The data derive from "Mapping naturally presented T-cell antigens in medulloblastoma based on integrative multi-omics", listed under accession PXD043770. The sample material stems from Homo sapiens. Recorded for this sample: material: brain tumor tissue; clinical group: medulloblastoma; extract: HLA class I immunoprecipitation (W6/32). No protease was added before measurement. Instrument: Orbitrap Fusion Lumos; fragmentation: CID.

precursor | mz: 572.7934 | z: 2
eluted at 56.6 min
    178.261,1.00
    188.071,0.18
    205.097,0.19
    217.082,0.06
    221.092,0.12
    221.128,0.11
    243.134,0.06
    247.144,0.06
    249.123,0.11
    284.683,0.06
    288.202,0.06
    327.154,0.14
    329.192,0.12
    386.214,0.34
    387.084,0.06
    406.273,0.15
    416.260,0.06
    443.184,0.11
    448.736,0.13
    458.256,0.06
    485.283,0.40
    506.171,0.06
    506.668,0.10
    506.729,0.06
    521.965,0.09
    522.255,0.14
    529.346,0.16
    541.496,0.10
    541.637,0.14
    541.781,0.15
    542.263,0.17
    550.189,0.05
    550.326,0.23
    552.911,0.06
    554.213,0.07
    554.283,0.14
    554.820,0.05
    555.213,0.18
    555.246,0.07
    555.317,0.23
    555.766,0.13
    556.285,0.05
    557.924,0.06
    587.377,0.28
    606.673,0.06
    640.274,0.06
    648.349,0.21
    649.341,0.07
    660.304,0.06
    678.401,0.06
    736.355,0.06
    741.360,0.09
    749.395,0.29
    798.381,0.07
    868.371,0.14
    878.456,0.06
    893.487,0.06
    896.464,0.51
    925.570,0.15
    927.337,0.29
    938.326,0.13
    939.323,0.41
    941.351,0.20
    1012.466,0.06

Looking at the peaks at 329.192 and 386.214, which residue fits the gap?
Difference 57.022, in line with glycine (G) (residue mass 57.021).

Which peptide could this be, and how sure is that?
FTFTYVGGPR - very strong

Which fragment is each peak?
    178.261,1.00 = ?
    188.071,0.18 = ?
    205.097,0.19 = ?
    217.082,0.06 = ?
    221.092,0.12 = ?
    221.128,0.11 = a2+
    243.134,0.06 = ?
    247.144,0.06 = ?
    249.123,0.11 = b2+
    284.683,0.06 = ?
    288.202,0.06 = ?
    327.154,0.14 = ?
    329.192,0.12 = y3+
    386.214,0.34 = y4+
    387.084,0.06 = ?
    406.273,0.15 = ?
    416.260,0.06 = ?
    443.184,0.11 = ?
    448.736,0.13 = y8++
    458.256,0.06 = ?
    485.283,0.40 = y5+
    506.171,0.06 = ?
    506.668,0.10 = ?
    506.729,0.06 = ?
    521.965,0.09 = ?
    522.255,0.14 = ?
    529.346,0.16 = ?
    541.496,0.10 = ?
    541.637,0.14 = ?
    541.781,0.15 = ?
    542.263,0.17 = ?
    550.189,0.05 = ?
    550.326,0.23 = ?
    552.911,0.06 = ?
    554.213,0.07 = ?
    554.283,0.14 = ?
    554.820,0.05 = ?
    555.213,0.18 = ?
    555.246,0.07 = ?
    555.317,0.23 = ?
    555.766,0.13 = ?
    556.285,0.05 = ?
    557.924,0.06 = ?
    587.377,0.28 = ?
    606.673,0.06 = ?
    640.274,0.06 = ?
    648.349,0.21 = y6+
    649.341,0.07 = ?
    660.304,0.06 = b5+
    678.401,0.06 = ?
    736.355,0.06 = ?
    741.360,0.09 = b6-H2O+
    749.395,0.29 = y7+
    798.381,0.07 = b7-H2O+
    868.371,0.14 = ?
    878.456,0.06 = y8-H2O+
    893.487,0.06 = ?
    896.464,0.51 = y8+
    925.570,0.15 = ?
    927.337,0.29 = ?
    938.326,0.13 = ?
    939.323,0.41 = ?
    941.351,0.20 = ?
    1012.466,0.06 = ?